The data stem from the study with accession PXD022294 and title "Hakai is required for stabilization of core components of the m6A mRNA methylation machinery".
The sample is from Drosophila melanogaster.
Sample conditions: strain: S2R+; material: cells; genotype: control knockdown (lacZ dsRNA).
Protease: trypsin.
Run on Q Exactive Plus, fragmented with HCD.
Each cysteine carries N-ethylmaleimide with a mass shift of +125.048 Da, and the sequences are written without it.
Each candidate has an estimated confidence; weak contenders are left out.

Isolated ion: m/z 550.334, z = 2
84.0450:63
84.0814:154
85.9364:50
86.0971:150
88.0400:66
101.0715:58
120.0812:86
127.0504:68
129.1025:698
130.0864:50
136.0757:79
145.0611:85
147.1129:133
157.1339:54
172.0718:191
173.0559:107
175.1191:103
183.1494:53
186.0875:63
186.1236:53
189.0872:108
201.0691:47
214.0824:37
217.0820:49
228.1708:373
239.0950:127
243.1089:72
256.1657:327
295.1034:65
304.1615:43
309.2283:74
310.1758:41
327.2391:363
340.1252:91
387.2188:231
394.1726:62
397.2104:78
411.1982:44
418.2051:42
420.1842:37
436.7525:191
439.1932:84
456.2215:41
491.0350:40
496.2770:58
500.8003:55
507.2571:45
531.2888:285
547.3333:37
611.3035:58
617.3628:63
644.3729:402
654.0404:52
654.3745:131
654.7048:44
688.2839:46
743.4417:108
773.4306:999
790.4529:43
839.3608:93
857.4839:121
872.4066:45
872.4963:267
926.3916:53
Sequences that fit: {"VKVPEFKPR": 0.95}
Molecular formula: C52H86N14O12; Monoisotopic mass: 1098.6550 Da; Share of listed intensity explained: 37%; Neutral mass: 1098.653 Da
Fragment matches:
84.0450:63 (imm(E-H2O))
84.0814:154 (imm(K-NH3))
85.9364:50 (none)
86.0971:150 (none)
88.0400:66 (none)
101.0715:58 (none)
120.0812:86 (imm(F))
127.0504:68 (none)
129.1025:698 (none)
130.0864:50 (none)
136.0757:79 (none)
145.0611:85 (none)
147.1129:133 (none)
157.1339:54 (none)
172.0718:191 (none)
173.0559:107 (none)
175.1191:103 (y1)
183.1494:53 (none)
186.0875:63 (none)
186.1236:53 (none)
189.0872:108 (none)
201.0691:47 (none)
214.0824:37 (none)
217.0820:49 (none)
228.1708:373 (b2)
239.0950:127 (none)
243.1089:72 (none)
256.1657:327 (none)
295.1034:65 (none)
304.1615:43 (none)
309.2283:74 (b3-H2O)
310.1758:41 (none)
327.2391:363 (b3)
340.1252:91 (none)
387.2188:231 (y6^2)
394.1726:62 (none)
397.2104:78 (none)
411.1982:44 (none)
418.2051:42 (none)
420.1842:37 (none)
436.7525:191 (y7^2)
439.1932:84 (none)
456.2215:41 (none)
491.0350:40 (none)
496.2770:58 (none)
500.8003:55 (y8^2)
507.2571:45 (none)
531.2888:285 (none)
547.3333:37 (y4)
611.3035:58 (none)
617.3628:63 (none)
644.3729:402 (none)
654.0404:52 (none)
654.3745:131 (none)
654.7048:44 (none)
688.2839:46 (none)
743.4417:108 (none)
773.4306:999 (y6)
790.4529:43 (none)
839.3608:93 (none)
857.4839:121 (none)
872.4066:45 (none)
872.4963:267 (y7)
926.3916:53 (none)
Probably co-isolated: GNANVILQDR (2+, m/z 550.30): 172.0718 is b2, 243.1089 is b3, 418.2051 is y3, 456.2215 is b5, 531.2888 is y4, 644.3729 is y5, 743.4417 is y6, 857.4839 is y7